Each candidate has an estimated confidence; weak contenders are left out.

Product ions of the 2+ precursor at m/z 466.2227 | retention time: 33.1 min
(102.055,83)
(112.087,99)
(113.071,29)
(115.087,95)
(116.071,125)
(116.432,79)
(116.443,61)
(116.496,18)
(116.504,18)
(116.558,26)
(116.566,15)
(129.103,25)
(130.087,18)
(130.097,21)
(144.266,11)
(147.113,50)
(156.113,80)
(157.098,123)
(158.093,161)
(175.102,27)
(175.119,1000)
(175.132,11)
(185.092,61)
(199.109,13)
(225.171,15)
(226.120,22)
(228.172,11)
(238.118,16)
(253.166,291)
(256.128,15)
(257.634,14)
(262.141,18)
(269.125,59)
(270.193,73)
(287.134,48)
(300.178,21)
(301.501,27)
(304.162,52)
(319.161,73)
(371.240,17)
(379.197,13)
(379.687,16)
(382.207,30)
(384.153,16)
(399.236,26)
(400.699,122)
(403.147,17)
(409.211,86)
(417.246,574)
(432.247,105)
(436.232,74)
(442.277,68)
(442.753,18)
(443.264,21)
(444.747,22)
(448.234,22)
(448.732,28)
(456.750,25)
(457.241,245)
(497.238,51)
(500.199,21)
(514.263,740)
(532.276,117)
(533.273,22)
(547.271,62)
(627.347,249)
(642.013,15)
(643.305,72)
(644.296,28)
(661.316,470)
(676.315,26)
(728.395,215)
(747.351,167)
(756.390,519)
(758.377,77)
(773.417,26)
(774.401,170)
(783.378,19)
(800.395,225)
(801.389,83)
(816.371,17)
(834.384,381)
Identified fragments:
m/z 102.055: E immonium
m/z 129.103: y1-H2O
m/z 130.087: y1-NH3
m/z 147.113: y1
m/z 157.098: a2
m/z 185.092: b2
m/z 238.118: b3-H2O
m/z 256.128: b3
m/z 262.141: y2
m/z 319.161: y3
m/z 432.247: y4
m/z 500.199: b5
m/z 547.271: y5
m/z 676.315: y6
m/z 747.351: y7
m/z 816.371: y8-H2O
m/z 834.384: y8
Rank 1: PSAEDLGDK
How sure: 90%
Theoretical neutral mass: 930.4294 Da
Error: +1.5 ppm
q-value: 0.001
Protein: Small ubiquitin-related modifier 1 (SUMO1, Q8QGH2)
Observed mass: 930.431 Da

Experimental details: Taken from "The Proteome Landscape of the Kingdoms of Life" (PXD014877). The sample: organism: Gallus gallus; fraction: high-pH fraction 7. The peptides result from digestion with trypsin. Tandem mass spectra were obtained on Q Exactive by means of HCD fragmentation.